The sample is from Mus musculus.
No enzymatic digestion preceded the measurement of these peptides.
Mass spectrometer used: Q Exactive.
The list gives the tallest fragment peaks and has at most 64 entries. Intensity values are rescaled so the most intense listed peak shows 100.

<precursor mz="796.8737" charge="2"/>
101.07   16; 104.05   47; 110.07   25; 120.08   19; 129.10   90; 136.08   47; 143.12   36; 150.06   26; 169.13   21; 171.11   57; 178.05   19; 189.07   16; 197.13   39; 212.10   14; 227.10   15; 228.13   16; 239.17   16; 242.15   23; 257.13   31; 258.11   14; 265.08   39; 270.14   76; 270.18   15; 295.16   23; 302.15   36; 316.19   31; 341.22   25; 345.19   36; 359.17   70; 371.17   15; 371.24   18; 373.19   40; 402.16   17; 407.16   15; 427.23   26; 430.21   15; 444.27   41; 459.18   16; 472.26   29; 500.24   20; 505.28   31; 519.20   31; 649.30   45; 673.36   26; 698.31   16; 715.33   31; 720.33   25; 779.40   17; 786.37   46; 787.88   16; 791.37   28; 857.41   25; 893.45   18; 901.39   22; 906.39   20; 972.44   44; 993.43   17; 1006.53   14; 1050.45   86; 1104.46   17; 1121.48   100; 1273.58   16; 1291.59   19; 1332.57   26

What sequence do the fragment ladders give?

Charge 2+ and m/z 796.8737 put the neutral mass of the precursor at 1591.733 Da.

Stepping through the y ions from the C-terminus, beginning from water plus a proton (19.018):
y1 150.06: +131.04 = M
y2 265.08: +115.02 = D
y4 407.16: +142.08 = tentatively A + A
y6 649.30: +242.14 = perhaps E + L/I, or K + N (order unknown)
y7 720.33: +71.03 = A
y8 791.37: +71.04 = A
y9 906.39: +115.02 = D
y10 993.43: +87.04 = S
y11 1050.45: +57.02 = G
y12 1121.48: +71.03 = A
y14 1291.59: +170.11 = perhaps A + V, or G + L/I (order unknown)
Step from the last y ion to MH+: 301.15 = residues not identified by this step

Series: b; read from: N-terminus; start: a proton (1.007):
b2 171.11: +170.10 = perhaps A + V, or G + L/I (order unknown)
b3 302.15: +131.04 = M
b4 359.17: +57.02 = G
b5 472.26: +113.09 = L/I

So far the sequence reads (170.10 Da)MGLAGSDAA(242.14 Da)(142.08 Da)DM, with masses in place of the unread parts. L is written for L/I.

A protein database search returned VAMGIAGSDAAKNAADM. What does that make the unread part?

170.10: VA, 170.106 by calculation
242.14: KN, 242.138 by calculation
142.08: AA, 142.074 by calculation
Its calculated mass is 1591.733 Da, and the precursor gives 1591.733.

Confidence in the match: 0.99
Interpreted peaks: {"imm M": 104.05, "a2": 143.12, "y1": 150.06, "b2": 171.11, "internal GIA": 242.15, "internal DAA": 258.11, "y2": 265.08, "b3": 302.15, "b4": 359.17, "internal AMGI": 373.19, "y4": 407.16, "b5": 472.26, "y6": 649.30, "y7": 720.33, "y8": 791.37, "y9": 906.39, "y10": 993.43, "y11": 1050.45, "y12-17": 1104.46, "y12": 1121.48, "y14-18": 1273.58, "y14": 1291.59}